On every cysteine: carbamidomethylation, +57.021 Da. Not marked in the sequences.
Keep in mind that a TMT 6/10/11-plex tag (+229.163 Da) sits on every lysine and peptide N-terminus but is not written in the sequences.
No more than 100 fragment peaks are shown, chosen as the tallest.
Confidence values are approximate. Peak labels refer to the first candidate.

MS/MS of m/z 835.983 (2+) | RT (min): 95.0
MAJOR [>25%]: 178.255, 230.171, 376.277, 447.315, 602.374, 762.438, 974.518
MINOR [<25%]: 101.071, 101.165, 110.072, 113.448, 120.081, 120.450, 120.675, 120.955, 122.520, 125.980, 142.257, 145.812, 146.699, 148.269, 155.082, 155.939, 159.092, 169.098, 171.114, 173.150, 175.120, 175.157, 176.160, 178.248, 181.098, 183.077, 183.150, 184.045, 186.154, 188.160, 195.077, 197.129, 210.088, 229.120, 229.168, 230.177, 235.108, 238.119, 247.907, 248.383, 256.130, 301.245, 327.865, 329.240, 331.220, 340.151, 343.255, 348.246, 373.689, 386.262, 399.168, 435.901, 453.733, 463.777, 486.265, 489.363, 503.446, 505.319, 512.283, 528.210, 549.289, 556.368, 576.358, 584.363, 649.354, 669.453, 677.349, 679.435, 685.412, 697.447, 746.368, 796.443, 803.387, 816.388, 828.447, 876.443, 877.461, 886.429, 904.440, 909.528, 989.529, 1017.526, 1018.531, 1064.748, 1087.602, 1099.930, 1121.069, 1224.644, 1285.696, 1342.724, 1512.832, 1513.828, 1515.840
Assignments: {"376.277": "y1", "447.315": "y2", "576.358": "y3", "762.438": "y4", "877.461": "y5", "974.518": "y6", "1087.602": "y7", "1285.696": "y9", "1342.724": "y10", "329.240": "b1", "386.262": "b2", "584.363": "b4", "697.447": "b5", "909.528": "b7", "1224.644": "b9", "679.435": "b5-H2O", "301.245": "a1", "556.368": "a4", "669.453": "a5", "238.119": "internal GPT-H2O", "256.130": "internal GPT", "399.168": "internal PDW", "528.210": "internal PDWE", "159.092": "imm. W", "230.171": "cleaved tag"}
Possible identities:
  VGPTLPDWEAK, very high
Modified residues: only the fixed ones
Formula: C72[13C]8H125N15[15N]2O21
Monoisotopic mass: 1669.9445 Da
Bond coverage: 9 of 10
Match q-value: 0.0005
Protein match: NAD-dependent epimerase/dehydratase (Dhaf_4183, B8FTU9)
Residues: 272-282
Organism: Desulfitobacterium hafniense
Precursor neutral mass: 1669.951 Da
Cleavage: one end was not made by the enzyme
Order taken from the database: P3-T4

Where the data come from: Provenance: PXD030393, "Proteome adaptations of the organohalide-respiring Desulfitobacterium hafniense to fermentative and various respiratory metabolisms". Source organism: Desulfitobacterium hafniense DCB-2. Experimental condition: strain: DCB-2; material: cells; extract: OFF-Gel peptide fraction; fraction: 02. Enzymatic digestion was performed using trypsin. Precursors were fragmented using HCD; instrument: Orbitrap Fusion Lumos.